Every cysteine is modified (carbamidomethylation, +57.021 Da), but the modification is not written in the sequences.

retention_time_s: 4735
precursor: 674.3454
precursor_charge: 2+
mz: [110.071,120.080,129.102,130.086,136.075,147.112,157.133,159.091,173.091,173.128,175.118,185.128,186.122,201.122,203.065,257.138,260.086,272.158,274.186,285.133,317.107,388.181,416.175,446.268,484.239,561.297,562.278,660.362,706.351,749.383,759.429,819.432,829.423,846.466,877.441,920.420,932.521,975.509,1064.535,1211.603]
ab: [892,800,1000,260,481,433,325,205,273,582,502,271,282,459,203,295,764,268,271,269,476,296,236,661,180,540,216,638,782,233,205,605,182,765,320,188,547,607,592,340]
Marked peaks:
m/z 129.10: y1-H2O
m/z 130.09: y1-NH3
m/z 147.11: y1
m/z 203.07: b2
m/z 317.11: b3
m/z 388.18: a4
m/z 416.18: b4
m/z 706.35: y7
m/z 819.43: y8
m/z 932.52: y9
Sequence: SDNVLLGMNGTVK
Conf.: 90%
Alternative assignments: none found
Modifications: none; Chemical formula: C56H98N16O20S; Cleavages seen: 6 of 12; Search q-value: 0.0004; Precursor neutral mass: 1346.676 Da

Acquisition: The sample analysed here came from Mytilus edulis. Experimental condition: material: digestive gland mitochondria; extract: phosphoprotein enrichment; treatment: normoxic control. Digestion protease: trypsin. Which instrument? Q Exactive.